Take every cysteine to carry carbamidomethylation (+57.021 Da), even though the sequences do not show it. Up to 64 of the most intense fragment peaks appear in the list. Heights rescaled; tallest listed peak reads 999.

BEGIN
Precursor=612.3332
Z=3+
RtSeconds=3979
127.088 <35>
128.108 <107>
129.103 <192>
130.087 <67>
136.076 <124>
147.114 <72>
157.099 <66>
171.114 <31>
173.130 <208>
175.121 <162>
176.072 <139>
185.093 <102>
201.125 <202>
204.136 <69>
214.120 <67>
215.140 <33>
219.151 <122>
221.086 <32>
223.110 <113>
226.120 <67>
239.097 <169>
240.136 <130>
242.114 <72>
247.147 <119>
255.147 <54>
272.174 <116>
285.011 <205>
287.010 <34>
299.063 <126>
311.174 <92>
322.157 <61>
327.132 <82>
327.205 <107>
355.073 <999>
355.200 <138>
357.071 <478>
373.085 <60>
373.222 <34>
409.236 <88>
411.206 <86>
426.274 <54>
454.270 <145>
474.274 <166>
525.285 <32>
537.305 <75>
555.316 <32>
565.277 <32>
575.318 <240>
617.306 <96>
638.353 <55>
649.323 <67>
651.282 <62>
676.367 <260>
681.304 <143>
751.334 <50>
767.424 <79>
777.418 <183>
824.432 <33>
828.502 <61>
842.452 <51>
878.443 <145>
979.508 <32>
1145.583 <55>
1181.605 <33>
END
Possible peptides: {"VTPSGLVTTTTTTTTTPR": "secure, 99%"}
Modified residues: none | Precursor mass error: +5.1 ppm | Backbone bonds with an ion: 11 of 17 | Protein's organism: Ixodes scapularis | Observed mass: 1833.978 Da
Peak assignments: y1 at 175.12, y2 at 272.17, y3 at 373.22, y4 at 474.27, y5 at 575.32, y6 at 676.37, y7 at 777.42, y9 at 979.51, y11 at 1181.61, b2 at 201.13, b6 at 555.32, y2-17 at 255.15, b6-18 at 537.31, a2 at 173.13, internal-PSG at 242.11, internal-PSGL at 355.20, internal-PSGLV at 454.27

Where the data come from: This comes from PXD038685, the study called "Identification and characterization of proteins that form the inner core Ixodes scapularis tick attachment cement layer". The study covers Ixodes scapularis and Oryctolagus cuniculus. Recorded for this sample: extract: urea protein extract, trypsin digest. For digestion, trypsin was used. Analysis was carried out on Q Exactive HF.